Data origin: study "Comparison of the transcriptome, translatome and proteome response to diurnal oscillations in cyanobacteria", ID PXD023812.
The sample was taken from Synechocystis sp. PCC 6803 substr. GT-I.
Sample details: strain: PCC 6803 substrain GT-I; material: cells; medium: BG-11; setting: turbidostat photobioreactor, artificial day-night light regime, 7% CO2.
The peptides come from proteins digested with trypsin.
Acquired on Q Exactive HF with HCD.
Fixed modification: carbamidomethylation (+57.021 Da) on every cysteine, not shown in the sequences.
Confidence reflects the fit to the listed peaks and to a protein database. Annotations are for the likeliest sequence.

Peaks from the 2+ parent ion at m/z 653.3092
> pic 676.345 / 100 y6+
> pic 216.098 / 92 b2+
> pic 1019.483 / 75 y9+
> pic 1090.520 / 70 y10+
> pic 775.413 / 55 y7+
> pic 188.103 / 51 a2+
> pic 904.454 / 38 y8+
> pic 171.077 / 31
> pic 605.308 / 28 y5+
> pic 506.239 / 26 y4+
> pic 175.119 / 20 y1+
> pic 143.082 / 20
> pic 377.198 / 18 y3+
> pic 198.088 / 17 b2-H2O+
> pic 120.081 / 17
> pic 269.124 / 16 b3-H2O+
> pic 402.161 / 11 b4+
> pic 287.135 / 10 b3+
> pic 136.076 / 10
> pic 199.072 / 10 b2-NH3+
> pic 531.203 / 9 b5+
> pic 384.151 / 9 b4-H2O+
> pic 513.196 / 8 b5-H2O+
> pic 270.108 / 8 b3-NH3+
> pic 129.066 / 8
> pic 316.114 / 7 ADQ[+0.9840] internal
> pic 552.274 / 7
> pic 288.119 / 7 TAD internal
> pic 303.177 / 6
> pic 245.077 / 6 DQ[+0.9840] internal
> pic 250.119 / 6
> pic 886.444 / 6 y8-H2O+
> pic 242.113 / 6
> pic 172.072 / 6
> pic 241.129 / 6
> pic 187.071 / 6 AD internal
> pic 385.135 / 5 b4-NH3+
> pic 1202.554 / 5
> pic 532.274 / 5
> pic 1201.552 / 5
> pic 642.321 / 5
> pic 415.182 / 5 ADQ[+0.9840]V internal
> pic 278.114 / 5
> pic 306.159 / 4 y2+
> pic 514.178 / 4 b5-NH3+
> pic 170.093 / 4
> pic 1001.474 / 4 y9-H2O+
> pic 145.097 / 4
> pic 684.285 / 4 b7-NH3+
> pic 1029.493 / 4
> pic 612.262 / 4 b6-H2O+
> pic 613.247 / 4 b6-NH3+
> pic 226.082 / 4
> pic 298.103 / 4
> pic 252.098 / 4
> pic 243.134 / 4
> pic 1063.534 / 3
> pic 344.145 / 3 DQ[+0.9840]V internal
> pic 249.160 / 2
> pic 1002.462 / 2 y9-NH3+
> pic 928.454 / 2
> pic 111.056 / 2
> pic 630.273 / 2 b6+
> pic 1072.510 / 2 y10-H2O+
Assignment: NTADQ[+0.9840]VAVEAMR
Confidence: very high
Modified residues: deamidation on Q5 | Molecular formula: C52H88N16O21S | Monoisotopic mass: 1304.6031 Da | Error: +0.6 ppm | Share of listed intensity explained: 80% | Protein's organism: Synechocystis sp. | Measured neutral mass: 1304.604 Da | Residues the ladder does not order: N1-T2